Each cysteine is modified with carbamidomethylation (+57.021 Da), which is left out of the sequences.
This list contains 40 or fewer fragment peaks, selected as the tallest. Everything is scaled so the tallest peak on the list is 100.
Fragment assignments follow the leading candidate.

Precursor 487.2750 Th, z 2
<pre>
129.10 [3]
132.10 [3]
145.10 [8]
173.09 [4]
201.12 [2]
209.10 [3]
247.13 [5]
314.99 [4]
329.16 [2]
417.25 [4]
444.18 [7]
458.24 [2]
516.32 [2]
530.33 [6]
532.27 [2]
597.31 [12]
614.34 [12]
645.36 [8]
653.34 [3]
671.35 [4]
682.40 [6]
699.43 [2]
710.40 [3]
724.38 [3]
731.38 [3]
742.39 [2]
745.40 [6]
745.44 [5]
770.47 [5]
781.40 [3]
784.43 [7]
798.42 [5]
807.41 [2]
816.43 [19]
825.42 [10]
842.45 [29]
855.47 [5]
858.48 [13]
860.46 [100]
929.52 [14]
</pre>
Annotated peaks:
132.10,y1
247.13,y2
516.32,y4
645.36,y5
173.09,b2
458.24,b4
614.34,b5
842.45,b7
784.43,y6-NH3
855.47,y7-NH3
597.31,b5-NH3
710.40,b6-NH3
825.42,b7-NH3
145.10,a2
Candidate peptides:
- TARERIDL - high
Monoisotopic mass: 972.5352 Da | Mass error: +0.2 ppm | Share of listed intensity explained: 33% | Bonds covered: 6 of 7 | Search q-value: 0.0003

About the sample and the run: This one is from Caenorhabditis elegans. Recorded for this sample: strain: syp-4::ha(ie29); gfp::cosa-1(meIs8); genotype: HA-tagged SYP-4, GFP-tagged COSA-1; material: meiotic nuclei from germline; time: young adult (48 hours after L1); medium: peptone-enriched nematode growth medium with E. coli OP50; treatment: bait: anti-HA antibody (SYP-4::HA); extract: anti-HA immunoprecipitation, in-gel digestion. Proteolysis: chymotrypsin.